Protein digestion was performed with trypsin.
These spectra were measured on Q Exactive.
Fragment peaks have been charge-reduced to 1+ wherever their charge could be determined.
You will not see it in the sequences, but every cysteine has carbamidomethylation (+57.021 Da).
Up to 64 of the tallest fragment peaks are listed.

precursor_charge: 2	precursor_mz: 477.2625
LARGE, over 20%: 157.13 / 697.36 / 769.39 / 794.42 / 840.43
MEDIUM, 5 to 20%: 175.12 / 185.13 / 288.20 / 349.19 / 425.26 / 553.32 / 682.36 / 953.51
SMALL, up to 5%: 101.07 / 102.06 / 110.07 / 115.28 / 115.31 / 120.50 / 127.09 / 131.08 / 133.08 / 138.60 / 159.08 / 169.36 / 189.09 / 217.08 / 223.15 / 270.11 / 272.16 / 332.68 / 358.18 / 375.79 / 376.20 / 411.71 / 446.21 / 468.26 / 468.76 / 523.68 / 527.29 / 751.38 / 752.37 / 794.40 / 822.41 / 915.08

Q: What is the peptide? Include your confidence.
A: LASEQHIR, probability 99%

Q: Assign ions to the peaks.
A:
Q immonium: 101.07
E immonium: 102.06
H immonium: 110.07
int(AS-CO): 131.08
a2: 157.13
int(AS): 159.08
y1: 175.12
b2: 185.13
int(SE-CO): 189.09
int(SE): 217.08
b3: 272.16
y2: 288.20
y5-H2O^2: 332.68
y6-H2O^2: 376.20
y7-H2O^2: 411.71
y3: 425.26
prec-H2O^2: 468.26
y4: 553.32
y5: 682.36
y6-H2O: 751.38
y6-NH3: 752.37
y6: 769.39
y7: 840.43
prec: 953.51

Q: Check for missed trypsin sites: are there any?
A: None were missed.

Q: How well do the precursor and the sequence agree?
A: +1.5 ppm, based on a calculated m/z of 477.2618.

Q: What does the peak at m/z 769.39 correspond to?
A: What appears at m/z 769.39 is y6, namely the last 6 residues (SEQHIR), charge 1+.